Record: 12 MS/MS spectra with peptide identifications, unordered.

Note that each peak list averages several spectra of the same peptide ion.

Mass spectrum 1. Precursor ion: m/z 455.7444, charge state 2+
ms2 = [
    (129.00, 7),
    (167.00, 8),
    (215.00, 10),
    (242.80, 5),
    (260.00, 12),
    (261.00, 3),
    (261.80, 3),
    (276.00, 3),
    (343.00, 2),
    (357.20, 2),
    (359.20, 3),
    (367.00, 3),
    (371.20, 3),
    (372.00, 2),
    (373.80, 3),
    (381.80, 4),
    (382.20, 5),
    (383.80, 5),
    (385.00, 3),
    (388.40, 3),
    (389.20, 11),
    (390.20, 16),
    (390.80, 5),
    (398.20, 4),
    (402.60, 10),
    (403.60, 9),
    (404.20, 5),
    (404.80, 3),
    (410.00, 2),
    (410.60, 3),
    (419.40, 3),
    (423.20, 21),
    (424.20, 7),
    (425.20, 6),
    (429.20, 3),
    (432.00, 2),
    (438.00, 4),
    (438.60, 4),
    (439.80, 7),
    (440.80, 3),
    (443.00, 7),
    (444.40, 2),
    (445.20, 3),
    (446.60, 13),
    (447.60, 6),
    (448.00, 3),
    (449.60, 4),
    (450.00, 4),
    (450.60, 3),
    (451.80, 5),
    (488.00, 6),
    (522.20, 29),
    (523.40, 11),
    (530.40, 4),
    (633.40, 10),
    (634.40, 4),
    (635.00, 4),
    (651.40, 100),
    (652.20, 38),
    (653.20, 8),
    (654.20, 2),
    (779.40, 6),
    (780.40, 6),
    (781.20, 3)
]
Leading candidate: MKEVFTR - 98%
Peak labels: y2+ +TR = 276.00; y3+ +F = 423.20; y4+ +V = 522.20; y5+ +E = 651.40; y6+ +K = 779.40; y6++ = 390.20; b2+ +MK = 260.00; b3+ +E = 389.20; y5-H2O+ = 633.40; b3-H2O+ = 371.20; precursor-H2O++ = 446.60; y3+ iso1 = 424.20

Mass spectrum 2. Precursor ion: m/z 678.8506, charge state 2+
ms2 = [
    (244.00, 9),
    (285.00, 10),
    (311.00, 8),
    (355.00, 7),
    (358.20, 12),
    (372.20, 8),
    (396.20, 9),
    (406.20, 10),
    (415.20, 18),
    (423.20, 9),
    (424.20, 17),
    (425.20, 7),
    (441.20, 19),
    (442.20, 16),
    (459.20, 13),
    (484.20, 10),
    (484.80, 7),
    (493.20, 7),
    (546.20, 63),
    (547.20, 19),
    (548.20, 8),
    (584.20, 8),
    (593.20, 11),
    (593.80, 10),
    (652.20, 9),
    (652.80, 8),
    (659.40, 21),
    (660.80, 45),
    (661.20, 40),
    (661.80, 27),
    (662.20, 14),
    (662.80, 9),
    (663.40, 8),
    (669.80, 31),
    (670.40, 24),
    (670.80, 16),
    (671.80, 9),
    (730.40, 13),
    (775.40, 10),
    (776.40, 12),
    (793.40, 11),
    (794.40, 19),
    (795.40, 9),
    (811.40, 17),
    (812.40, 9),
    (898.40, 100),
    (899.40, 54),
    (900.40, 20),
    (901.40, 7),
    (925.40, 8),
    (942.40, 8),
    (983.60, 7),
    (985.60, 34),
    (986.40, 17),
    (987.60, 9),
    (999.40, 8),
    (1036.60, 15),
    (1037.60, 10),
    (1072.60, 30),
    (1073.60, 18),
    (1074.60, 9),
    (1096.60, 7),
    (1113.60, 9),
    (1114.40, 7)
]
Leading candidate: GNLSSPAAIMGNPK - 99%
Peak labels: y2+ +PK = 244.00; y3+ +N = 358.20; y4+ +G = 415.20; y5+ +M = 546.20; y6+ +I = 659.40; y7+ +A = 730.40; y9+ +PA = 898.40; y10+ +S = 985.60; y10++ = 493.20; y11+ +S = 1072.60; b3+ +GNL = 285.00; b4+ +S = 372.20; b5+ +S = 459.20; b9+ = 811.40; b10+ +M = 942.40; b11+ +G = 999.40; b12+ +N = 1113.60; y12-H2O++ = 584.20; b4-NH3+ = 355.00; b5-H2O+ = 441.20; b9-H2O+ = 793.40; b9-NH3+ = 794.40; b10-NH3+ = 925.40; b12-NH3+ = 1096.60; precursor-H2O++ = 669.80; y5+ iso1 = 547.20; b9-NH3+ iso1 = 795.40; b9+ iso1 = 812.40; y9+ iso1 = 899.40; y10+ iso1 = 986.40; y11+ iso1 = 1073.60; b12+ iso1 = 1114.40

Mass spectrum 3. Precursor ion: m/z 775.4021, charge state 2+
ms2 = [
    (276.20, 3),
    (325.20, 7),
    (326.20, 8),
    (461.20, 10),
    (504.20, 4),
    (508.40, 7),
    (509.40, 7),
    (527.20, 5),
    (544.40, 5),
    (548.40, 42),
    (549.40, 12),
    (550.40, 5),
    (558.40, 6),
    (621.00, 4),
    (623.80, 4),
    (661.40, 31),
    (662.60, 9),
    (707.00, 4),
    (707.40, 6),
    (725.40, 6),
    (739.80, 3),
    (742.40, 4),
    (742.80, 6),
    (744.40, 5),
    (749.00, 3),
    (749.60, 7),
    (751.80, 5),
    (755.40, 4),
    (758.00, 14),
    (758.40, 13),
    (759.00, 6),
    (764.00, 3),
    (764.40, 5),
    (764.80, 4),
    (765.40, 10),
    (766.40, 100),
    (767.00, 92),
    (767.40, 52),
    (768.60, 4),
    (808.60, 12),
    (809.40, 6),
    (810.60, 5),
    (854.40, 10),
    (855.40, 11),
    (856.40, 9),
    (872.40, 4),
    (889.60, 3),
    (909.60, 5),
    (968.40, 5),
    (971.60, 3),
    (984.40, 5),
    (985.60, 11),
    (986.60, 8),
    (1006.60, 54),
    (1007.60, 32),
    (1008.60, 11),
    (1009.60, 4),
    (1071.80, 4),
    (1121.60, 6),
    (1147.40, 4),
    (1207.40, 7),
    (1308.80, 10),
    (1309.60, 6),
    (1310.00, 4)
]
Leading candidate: QLTSNPTFISGGATR - 99%
Peak labels: y2+ +TR = 276.20; y5+ +GGA = 461.20; y6+ +S = 548.40; y7+ +I = 661.40; y8+ +F = 808.60; y9+ +T = 909.60; y10+ +P = 1006.60; y13+ +TSN = 1308.80; b5+ = 544.40; b7+ +PT = 742.40; b8+ +F = 889.60; b3-H2O+ = 325.20; b3-NH3+ = 326.20; b5-NH3+ = 527.20; b7-NH3+ = 725.40; b8-NH3+ = 872.40; b9-NH3+ = 985.60; precursor-H2O++ = 766.40; y6+ iso1 = 549.40; y7+ iso1 = 662.60; y8+ iso1 = 809.40; b9-NH3+ iso1 = 986.60; y10+ iso1 = 1007.60

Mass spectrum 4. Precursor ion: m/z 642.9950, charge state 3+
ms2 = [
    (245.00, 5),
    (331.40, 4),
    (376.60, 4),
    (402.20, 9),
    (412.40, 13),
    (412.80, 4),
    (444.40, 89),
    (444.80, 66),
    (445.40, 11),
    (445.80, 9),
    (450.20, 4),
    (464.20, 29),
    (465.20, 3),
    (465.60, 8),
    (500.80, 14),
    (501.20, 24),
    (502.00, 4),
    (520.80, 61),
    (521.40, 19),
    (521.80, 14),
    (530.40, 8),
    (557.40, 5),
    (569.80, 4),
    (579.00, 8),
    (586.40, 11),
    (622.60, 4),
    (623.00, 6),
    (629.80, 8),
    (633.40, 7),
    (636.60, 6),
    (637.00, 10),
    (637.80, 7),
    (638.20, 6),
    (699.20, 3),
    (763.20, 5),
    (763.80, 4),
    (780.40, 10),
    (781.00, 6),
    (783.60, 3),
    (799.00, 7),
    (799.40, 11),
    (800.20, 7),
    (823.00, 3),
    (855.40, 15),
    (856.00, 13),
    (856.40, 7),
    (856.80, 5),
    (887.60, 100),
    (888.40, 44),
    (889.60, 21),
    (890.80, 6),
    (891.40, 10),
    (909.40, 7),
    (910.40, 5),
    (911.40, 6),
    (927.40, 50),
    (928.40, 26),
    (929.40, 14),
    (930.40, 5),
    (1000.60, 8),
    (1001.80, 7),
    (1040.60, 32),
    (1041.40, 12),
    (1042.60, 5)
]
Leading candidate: M(ox)LDFEQFLPM(ox)LQAIAK - 99%
Peak labels: y3+ +IAK = 331.40; y4+ +A = 402.20; y5+ +Q = 530.40; y8+ +PM(ox)L = 887.60; y8++ = 444.40; y9+ +L = 1000.60; y9++ = 501.20; b6+ = 780.40; b7+ +F = 927.40; b8+ +L = 1040.60; b8++ = 520.80; b13++ = 799.00; b14++ +I = 855.40; b15++ +A = 891.40; b7-H2O+ = 909.40; y8+ iso1 = 888.40; b7+ iso1 = 928.40; b8+ iso1 = 1041.40

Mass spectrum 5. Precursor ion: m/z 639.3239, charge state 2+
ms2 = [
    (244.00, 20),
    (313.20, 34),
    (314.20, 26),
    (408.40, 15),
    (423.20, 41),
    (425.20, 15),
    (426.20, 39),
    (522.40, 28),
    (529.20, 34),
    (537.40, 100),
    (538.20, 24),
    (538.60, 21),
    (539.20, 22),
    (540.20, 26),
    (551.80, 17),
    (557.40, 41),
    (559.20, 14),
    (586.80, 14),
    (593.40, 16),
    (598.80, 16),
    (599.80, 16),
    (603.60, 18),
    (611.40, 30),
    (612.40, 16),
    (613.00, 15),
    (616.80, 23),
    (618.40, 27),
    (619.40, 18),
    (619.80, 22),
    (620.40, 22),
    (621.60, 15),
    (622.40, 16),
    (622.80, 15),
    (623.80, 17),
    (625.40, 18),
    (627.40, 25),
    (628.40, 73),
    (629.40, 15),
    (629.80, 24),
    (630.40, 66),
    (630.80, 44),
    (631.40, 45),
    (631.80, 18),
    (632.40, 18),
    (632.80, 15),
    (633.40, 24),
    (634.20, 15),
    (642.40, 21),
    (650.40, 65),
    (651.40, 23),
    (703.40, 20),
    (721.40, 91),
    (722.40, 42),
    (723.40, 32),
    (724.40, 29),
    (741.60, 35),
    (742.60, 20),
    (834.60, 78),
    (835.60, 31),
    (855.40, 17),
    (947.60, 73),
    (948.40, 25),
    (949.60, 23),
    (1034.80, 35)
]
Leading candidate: NESLIAINM(ox)EK - 99%
Peak labels: y3+ +M(ox)EK = 423.20; y4+ +N = 537.40; y5+ +I = 650.40; y6+ +A = 721.40; y7+ +I = 834.60; y8+ +L = 947.60; y9+ +S = 1034.80; b2+ +NE = 244.00; b5+ +SLI = 557.40; b6+ +A = 628.40; b7+ +I = 741.60; b8+ +N = 855.40; y5-NH3+ = 633.40; y6-H2O+ = 703.40; b3-H2O+ = 313.20; b4-H2O+ = 426.20; b6-NH3+ = 611.40; precursor-H2O++ = 630.40; b6-NH3+ iso1 = 612.40; b6+ iso1 = 629.40; y5+ iso1 = 651.40; y6+ iso1 = 722.40; b7+ iso1 = 742.60; y7+ iso1 = 835.60; y8+ iso1 = 948.40

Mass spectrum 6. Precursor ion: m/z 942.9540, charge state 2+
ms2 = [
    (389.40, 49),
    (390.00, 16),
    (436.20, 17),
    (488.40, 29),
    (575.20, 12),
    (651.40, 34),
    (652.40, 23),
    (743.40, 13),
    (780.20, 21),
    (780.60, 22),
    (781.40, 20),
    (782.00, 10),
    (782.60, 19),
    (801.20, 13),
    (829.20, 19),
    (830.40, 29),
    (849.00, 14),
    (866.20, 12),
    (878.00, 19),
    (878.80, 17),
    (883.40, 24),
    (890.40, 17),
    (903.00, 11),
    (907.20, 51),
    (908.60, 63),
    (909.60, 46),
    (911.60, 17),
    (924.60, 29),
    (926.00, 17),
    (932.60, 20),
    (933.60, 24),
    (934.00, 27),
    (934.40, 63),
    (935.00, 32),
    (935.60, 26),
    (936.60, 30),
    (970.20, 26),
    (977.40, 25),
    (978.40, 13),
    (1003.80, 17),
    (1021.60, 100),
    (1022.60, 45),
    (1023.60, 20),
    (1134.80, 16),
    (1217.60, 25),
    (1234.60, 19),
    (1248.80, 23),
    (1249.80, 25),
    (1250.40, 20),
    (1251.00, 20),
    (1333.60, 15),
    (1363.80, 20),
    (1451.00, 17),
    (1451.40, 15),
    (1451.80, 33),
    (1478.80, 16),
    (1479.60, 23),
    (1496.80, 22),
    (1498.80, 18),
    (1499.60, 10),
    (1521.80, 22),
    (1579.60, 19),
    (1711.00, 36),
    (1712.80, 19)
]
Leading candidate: M(ox)ESASDNIIQEYVTLR - 99%
Peak labels: y3+ +TLR = 389.40; y4+ +V = 488.40; y5+ +Y = 651.40; y6+ +E = 780.60; y7+ +Q = 908.60; y8+ +I = 1021.60; y9+ +I = 1134.80; y10+ +N = 1248.80; y11+ +D = 1363.80; y12+ +S = 1451.00; y13+ +A = 1521.80; b9+ = 977.40; b11+ +QE = 1234.60; b13+ +YV = 1496.80; b15+ +TL = 1711.00; b11-NH3+ = 1217.60; b13-H2O+ = 1478.80; b13-NH3+ = 1479.60; precursor-H2O++ = 934.40; y7+ iso1 = 909.60; b9+ iso1 = 978.40; y8+ iso1 = 1022.60

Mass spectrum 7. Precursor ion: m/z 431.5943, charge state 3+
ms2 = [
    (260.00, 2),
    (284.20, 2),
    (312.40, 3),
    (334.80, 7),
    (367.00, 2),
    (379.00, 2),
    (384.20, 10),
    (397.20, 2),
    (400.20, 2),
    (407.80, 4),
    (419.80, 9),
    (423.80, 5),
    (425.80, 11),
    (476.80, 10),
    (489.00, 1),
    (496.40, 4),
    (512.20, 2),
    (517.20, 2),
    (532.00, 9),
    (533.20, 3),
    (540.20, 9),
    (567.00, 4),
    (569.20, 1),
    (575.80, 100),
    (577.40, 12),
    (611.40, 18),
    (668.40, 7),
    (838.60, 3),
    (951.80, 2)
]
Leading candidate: AAAQIGITAVHIK - 99%
Peak labels: y2+ +IK = 260.00; y3+ +H = 397.20; y4+ +V = 496.40; y5++ +A = 284.20; y6+ +T = 668.40; y6++ = 334.80; y8+ +GI = 838.60; y8++ = 419.80; y9+ +I = 951.80; y9++ = 476.80; y10++ +Q = 540.20; y11++ +A = 575.80; y11+++ = 384.20; y12++ +A = 611.40; b6+ = 512.20; b11++ = 517.20; y11-H2O++ = 567.00; precursor-H2O+++ = 425.80

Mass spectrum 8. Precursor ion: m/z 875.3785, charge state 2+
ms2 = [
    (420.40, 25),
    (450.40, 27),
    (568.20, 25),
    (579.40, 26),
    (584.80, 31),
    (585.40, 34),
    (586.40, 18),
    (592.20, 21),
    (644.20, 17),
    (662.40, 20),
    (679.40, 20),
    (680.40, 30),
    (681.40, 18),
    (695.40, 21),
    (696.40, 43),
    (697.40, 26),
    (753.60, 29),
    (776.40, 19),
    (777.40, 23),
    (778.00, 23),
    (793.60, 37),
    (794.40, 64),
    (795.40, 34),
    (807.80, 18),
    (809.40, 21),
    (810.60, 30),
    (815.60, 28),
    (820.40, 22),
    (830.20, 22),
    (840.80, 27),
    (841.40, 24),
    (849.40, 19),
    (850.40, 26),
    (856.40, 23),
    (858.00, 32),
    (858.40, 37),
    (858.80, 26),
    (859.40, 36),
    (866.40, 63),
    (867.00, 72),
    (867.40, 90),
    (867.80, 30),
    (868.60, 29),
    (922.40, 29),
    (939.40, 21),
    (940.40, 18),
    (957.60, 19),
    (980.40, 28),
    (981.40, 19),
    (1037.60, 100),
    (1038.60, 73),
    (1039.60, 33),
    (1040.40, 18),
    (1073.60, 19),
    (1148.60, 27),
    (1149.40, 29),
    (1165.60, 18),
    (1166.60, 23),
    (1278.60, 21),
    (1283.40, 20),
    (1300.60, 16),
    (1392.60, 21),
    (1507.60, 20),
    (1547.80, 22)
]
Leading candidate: NQDNLQGWNTEMDGK - 99%
Protein's organism: Danio rerio
Peak labels: y4+ = 450.40; y5+ +E = 579.40; y6+ +T = 680.40; y7+ +N = 794.40; y8+ +W = 980.40; y9+ +G = 1037.60; y10+ +Q = 1165.60; y11+ +L = 1278.60; y12+ +N = 1392.60; y13+ +D = 1507.60; b5+ = 585.40; b11+ = 1300.60; y6-H2O+ = 662.40; y7-H2O+ = 776.40; y7-NH3+ = 777.40; y10-NH3+ = 1148.60; b5-NH3+ = 568.20; b6-H2O+ = 695.40; b6-NH3+ = 696.40; b8-NH3+ = 939.40; precursor-H2O++ = 866.40; b6-NH3+ iso1 = 697.40; y7+ iso1 = 795.40; y8+ iso1 = 981.40; y9+ iso1 = 1038.60

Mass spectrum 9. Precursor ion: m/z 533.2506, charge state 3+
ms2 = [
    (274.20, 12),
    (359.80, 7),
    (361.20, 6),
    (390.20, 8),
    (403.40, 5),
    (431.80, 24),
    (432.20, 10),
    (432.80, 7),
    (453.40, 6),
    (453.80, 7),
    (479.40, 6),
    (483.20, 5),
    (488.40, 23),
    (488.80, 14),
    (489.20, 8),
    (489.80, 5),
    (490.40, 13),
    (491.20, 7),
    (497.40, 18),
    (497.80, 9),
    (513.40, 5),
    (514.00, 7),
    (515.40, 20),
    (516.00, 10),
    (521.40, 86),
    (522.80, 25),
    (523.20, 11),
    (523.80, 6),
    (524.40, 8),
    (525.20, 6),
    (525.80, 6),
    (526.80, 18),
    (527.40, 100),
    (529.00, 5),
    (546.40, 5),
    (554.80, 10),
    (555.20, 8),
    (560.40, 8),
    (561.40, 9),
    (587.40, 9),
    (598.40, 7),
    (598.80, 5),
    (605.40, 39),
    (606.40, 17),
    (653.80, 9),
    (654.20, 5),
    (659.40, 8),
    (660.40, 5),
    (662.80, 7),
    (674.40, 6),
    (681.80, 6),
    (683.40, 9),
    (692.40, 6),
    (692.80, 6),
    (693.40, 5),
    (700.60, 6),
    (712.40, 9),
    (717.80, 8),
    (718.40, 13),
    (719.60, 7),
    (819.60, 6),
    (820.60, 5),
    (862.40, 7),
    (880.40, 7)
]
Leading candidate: ITDSM(ox)QSTLDSEVR - 99%
Peak labels: y2+ +VR = 274.20; y3+ +E = 403.40; y4+ +S = 490.40; y5+ +D = 605.40; y6+ +L = 718.40; y7+ +T = 819.60; y8++ +S = 453.80; b8+ = 880.40; b9++ +L = 497.40; b10++ +D = 554.80; b13++ +SEV = 712.40; y5-H2O+ = 587.40; b8-H2O++ = 431.80; b9-H2O++ = 488.40; b12-H2O++ = 653.80; precursor-H2O+++ = 527.40; y5+ iso1 = 606.40; y6+ iso1 = 719.60

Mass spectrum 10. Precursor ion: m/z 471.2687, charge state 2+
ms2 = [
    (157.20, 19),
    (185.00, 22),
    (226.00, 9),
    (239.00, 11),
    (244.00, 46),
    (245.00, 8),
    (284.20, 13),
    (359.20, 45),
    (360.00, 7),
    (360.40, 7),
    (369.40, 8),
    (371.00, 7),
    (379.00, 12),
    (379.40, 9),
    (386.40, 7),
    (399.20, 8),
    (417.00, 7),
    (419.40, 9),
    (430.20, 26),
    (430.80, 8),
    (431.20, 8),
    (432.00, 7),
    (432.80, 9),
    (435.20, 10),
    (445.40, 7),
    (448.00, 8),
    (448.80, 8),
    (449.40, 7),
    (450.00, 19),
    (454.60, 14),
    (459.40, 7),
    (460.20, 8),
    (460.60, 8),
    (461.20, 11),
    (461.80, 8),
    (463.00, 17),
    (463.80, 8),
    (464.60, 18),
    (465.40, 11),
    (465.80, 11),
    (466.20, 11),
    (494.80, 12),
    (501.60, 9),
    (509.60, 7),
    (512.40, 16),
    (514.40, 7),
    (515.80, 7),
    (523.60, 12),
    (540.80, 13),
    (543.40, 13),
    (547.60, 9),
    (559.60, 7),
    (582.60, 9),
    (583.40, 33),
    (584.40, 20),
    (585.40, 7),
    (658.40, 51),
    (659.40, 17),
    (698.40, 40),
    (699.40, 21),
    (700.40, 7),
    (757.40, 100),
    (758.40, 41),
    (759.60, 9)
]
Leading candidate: ALVDLADPK - 99%
Peak labels: y2+ +PK = 244.00; y3+ +D = 359.20; y4+ +A = 430.20; y5+ +L = 543.40; y6+ +D = 658.40; y7+ +V = 757.40; y7++ = 379.40; b2+ +AL = 185.00; b3+ +V = 284.20; b4+ +D = 399.20; b5+ +L = 512.40; b6+ +A = 583.40; b7+ +D = 698.40; a2+ = 157.20; y6+ iso1 = 659.40; b7+ iso1 = 699.40; y7+ iso1 = 758.40

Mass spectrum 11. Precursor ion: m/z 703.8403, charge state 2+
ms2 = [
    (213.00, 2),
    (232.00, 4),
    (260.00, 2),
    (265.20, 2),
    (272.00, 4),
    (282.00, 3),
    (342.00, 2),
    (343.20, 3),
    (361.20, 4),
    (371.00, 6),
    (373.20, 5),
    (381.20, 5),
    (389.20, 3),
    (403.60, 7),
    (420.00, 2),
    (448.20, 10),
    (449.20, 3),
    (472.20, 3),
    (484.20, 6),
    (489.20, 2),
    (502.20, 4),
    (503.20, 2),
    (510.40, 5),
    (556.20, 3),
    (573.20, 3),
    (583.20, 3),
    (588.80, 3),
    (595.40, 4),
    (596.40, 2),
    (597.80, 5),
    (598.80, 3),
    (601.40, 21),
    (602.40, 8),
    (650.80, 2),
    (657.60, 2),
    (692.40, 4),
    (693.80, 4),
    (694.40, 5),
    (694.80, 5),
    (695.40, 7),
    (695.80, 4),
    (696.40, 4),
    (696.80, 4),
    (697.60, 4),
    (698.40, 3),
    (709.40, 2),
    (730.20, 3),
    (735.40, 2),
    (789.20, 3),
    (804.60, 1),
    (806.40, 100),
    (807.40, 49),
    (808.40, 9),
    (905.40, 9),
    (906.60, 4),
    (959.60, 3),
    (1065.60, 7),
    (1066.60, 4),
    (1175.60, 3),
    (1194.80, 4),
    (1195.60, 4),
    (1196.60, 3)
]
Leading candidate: LVEC(cam)VPNFSEGR - 99%
Peak labels: y2+ +GR = 232.00; y3+ +E = 361.20; y4+ +S = 448.20; y5+ +F = 595.40; y7+ +PN = 806.40; y8+ +V = 905.40; y9+ +C(cam) = 1065.60; y10++ +E = 597.80; b2+ +LV = 213.00; b4+ +EC(cam) = 502.20; b5+ +V = 601.40; b8+ +PNF = 959.60; b10+ +SE = 1175.60; y3-H2O+ = 343.20; b4-H2O+ = 484.20; b5-H2O+ = 583.20; a5+ = 573.20; precursor-H2O++ = 694.80; y4+ iso1 = 449.20; y5+ iso1 = 596.40; b5+ iso1 = 602.40; y7+ iso1 = 807.40; y8+ iso1 = 906.60; y9+ iso1 = 1066.60

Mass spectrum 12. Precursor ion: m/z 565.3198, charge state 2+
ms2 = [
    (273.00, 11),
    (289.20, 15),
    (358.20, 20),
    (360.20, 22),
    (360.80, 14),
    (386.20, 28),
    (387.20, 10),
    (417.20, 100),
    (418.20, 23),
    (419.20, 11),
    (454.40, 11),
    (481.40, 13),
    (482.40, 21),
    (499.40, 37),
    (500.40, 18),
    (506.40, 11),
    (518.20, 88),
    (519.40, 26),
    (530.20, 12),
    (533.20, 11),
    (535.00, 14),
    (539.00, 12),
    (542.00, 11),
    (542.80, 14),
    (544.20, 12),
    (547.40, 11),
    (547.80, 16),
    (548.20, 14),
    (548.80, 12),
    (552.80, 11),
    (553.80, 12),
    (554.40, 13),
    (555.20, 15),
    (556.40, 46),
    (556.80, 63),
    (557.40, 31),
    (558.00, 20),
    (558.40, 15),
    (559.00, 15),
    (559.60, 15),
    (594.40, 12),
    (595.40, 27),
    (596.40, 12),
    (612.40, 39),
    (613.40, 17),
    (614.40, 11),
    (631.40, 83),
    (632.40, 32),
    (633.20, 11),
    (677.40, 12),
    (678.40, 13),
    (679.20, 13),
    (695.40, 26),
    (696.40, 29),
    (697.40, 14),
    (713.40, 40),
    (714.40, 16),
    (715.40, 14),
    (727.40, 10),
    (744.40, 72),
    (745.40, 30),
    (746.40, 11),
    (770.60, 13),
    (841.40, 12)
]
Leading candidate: ASNILITGANR - 99%
Peak labels: y2+ +NR = 289.20; y3+ +A = 360.20; y4+ +G = 417.20; y5+ +T = 518.20; y6+ +I = 631.40; y7+ +L = 744.40; b4+ = 386.20; b5+ +L = 499.40; b6+ +I = 612.40; b7+ +T = 713.40; b9+ +GA = 841.40; y7-NH3+ = 727.40; b6-H2O+ = 594.40; b7-H2O+ = 695.40; b7-NH3+ = 696.40; a4+ = 358.20; precursor-H2O++ = 556.80; b4+ iso1 = 387.20; y4+ iso1 = 418.20; b6+ iso1 = 613.40; y6+ iso1 = 632.40; b7-NH3+ iso1 = 697.40; b7+ iso1 = 714.40; y7+ iso1 = 745.40

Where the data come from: The sample comes from Danio rerio. Ions fragmented via CID. Fragments were measured at unit resolution, so match them within 0.5 m/z.